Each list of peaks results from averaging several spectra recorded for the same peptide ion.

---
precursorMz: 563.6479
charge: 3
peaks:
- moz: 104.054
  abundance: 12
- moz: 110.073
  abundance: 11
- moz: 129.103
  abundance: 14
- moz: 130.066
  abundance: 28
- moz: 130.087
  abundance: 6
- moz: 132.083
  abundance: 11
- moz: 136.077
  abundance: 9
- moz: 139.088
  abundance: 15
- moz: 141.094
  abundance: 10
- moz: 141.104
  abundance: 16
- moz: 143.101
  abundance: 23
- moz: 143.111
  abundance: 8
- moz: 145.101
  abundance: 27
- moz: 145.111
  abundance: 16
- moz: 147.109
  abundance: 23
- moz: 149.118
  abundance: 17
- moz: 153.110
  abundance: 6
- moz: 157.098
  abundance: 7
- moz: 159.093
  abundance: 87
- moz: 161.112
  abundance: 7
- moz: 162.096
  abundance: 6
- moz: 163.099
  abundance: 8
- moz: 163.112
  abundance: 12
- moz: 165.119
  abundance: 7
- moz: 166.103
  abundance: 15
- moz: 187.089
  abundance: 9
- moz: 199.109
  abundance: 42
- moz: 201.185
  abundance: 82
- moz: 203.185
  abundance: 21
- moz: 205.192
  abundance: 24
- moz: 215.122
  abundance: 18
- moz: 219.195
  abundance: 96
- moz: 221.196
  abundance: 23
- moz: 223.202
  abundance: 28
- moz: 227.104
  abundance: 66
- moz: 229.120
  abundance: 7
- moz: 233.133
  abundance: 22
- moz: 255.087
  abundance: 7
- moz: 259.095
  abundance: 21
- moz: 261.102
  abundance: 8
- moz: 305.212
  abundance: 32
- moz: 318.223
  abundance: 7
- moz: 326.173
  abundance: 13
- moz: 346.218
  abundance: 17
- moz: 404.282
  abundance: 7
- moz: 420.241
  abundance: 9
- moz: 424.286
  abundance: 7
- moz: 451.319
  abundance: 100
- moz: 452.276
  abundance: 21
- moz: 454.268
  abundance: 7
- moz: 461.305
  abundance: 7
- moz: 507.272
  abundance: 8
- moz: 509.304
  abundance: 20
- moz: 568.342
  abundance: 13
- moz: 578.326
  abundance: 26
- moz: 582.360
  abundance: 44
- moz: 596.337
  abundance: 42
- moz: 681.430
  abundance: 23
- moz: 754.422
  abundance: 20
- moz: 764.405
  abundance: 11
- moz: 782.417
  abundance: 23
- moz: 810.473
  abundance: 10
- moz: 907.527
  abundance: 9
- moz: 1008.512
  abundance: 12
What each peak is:
imm(M) 104.05
imm(W) 159.09
whole tag 305.21
int PEV 326.17
a1 424.29
y1 451.32
y5 2+ 454.27
b2 509.30
a3 568.34
b3-H2O 578.33
y2 582.36
b3 596.34
y3 681.43
a4 754.42
b4-H2O 764.41
b4 782.42
y4 810.47
y5 907.53
b6 1008.51
Proposed peptide: [iTRAQ8plex]-FGSWPEVMK[iTRAQ8plex] [near certain, 99%]
PTMs: an iTRAQ 8-plex tag on the N-terminus and an iTRAQ 8-plex tag on K9; Formula: C65[13C]14H121N17[15N]2O19S; Theoretical neutral mass: 1687.9217 Da; Share of listed intensity explained: 37%; Taxon: Escherichia coli

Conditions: Source organism: Escherichia coli. The technique used to fragment the peptides was HCD.